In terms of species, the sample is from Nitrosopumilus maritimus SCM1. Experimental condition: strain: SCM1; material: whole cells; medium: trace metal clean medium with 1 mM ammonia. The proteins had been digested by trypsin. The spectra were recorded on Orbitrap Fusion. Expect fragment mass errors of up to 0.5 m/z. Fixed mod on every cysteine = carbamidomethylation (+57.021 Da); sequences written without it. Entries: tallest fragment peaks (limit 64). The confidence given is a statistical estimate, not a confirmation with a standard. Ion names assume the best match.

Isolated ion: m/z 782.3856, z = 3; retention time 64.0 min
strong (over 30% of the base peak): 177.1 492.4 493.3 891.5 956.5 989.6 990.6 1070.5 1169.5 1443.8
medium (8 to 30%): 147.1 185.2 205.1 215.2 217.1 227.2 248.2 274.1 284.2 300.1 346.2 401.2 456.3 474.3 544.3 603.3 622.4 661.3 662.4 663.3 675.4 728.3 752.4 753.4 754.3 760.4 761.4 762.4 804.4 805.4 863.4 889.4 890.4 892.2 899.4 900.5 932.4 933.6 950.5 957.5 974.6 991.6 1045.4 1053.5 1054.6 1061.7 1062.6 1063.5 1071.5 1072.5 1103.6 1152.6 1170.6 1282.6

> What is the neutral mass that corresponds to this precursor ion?
Multiplying (m/z − 1.00728) by 3 gives a neutral mass of 2344.135 Da.

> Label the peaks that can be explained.
  147.1 y1
  248.2 y2
  492.4 y4
  752.4 y6
  899.4 y7
  956.5 y8
  1070.5 y9
  1169.5 y10
  1282.6 y11
  205.1 b2
  863.4 b8
  950.5 b9
  1063.5 b10
  474.3 y4-H2O
  603.3 y5-H2O
  1053.5 y9-NH3
  274.1 b3-H2O
  661.3 b6-H2O
  932.4 b9-H2O
  177.1 a2
  493.3 y4 isotope
  900.5 y7 isotope
  933.6 b9-H2O isotope
  957.5 y8 isotope
  1071.5 y9 isotope
  1170.6 y10 isotope

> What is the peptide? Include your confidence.
GFSEEEALSLIVNGFMEPFTK
Assignment confidence: secure